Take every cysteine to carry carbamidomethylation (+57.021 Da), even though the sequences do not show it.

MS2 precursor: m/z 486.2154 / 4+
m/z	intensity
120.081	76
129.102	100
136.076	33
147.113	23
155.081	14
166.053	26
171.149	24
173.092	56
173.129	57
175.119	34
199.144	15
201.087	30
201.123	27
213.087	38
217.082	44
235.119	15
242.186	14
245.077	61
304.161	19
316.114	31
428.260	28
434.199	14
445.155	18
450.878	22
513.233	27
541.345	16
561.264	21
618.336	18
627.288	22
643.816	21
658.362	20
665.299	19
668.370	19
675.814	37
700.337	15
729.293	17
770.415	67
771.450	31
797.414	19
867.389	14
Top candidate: AEDEFPDLSAHNNHM(ox)AK (99%)
Modifications: oxidation on M15
Elemental formula: C81H120N24O30S
Calculated mass: 1940.8323 Da
Precursor mass error: +0.1 ppm
Explained intensity: 45%
Cleavages seen: 8 of 16
Observed mass: 1940.832 Da
Residues the ladder does not order: A1-E2, D7-L8, S9-A10, H11-A16
Peak labels: 147.113 -> y(1); 867.389 -> y(7); 434.199 -> y(7)^2+; 513.233 -> y(9)^2+; 627.288 -> y(11)^2+; 675.814 -> y(12)^2+; 450.878 -> y(12)^3+; 201.087 -> b(2); 316.114 -> b(3); 445.155 -> b(4); 129.102 -> y(1)-H2O; 201.123 -> y(2)-NH3; 561.264 -> y(10)-NH3^2+; 643.816 -> y(12)-CH4SO^2+; 173.092 -> a(2); 120.081 -> immonium F

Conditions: Biological source: Homo sapiens. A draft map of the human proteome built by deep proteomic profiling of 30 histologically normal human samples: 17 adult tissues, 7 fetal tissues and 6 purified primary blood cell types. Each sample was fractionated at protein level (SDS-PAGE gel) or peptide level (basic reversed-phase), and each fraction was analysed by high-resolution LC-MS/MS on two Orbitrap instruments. Experimental condition: clinical group: histologically normal; time: fetal; material: gut; extract: basic reversed-phase peptide fractionation; method: basic reversed-phase fractionation, LTQ Orbitrap Elite; fraction: 16. Fragmentation = HCD.